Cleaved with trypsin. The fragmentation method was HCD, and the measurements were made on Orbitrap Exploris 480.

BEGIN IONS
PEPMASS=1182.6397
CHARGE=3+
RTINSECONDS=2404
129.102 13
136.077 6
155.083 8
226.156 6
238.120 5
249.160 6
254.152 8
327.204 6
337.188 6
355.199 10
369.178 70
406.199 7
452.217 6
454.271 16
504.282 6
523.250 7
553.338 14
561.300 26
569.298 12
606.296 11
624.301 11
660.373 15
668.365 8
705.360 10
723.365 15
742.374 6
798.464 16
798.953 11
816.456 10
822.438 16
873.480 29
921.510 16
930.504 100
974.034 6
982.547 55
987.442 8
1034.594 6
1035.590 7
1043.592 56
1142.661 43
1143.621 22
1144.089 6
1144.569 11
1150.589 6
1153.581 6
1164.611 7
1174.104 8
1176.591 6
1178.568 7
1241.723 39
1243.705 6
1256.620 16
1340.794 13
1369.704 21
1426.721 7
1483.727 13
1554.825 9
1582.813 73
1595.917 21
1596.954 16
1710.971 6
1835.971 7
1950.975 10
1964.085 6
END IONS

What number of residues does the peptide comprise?
It contains 38 residues.

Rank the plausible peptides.
YLEMAQGGHGVLLGGVPGVDPGTVVVIGGGVVGTNAAK, confident, 99%

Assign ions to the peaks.
m/z 129.102: y1-H2O
m/z 136.077: immonium Y
m/z 155.083: PG internal
m/z 249.160: a2
m/z 254.152: GVP internal
m/z 327.204: LGGV internal
m/z 355.199: PGTV internal
m/z 369.178: PGVD internal
m/z 406.199: b3
m/z 454.271: PGTVV internal
m/z 504.282: y5
m/z 523.250: PGVDPG internal
m/z 553.338: PGTVVV internal
m/z 561.300: y6
m/z 660.373: y7
m/z 705.360: b14-NH3^2
m/z 742.374: b15^2
m/z 798.464: y18^2
m/z 816.456: y9
m/z 873.480: y10
m/z 930.504: y11
m/z 974.034: y22-NH3^2
m/z 982.547: y22^2
m/z 987.442: b9
m/z 1043.592: y12
m/z 1142.661: y13
m/z 1144.089: b24-H2O^2
m/z 1144.569: b24-NH3^2
m/z 1241.723: y14
m/z 1256.620: b12
m/z 1340.794: y15
m/z 1369.704: b13
m/z 1426.721: b14
m/z 1483.727: b15
m/z 1554.825: a16
m/z 1582.813: b16
m/z 1595.917: y18
m/z 1710.971: y19
m/z 1835.971: b19
m/z 1950.975: b20
m/z 1964.085: y22

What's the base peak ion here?
At m/z 930.504: y11, corresponding to the last 11 residues (GGGVVGTNAAK), charge 1+.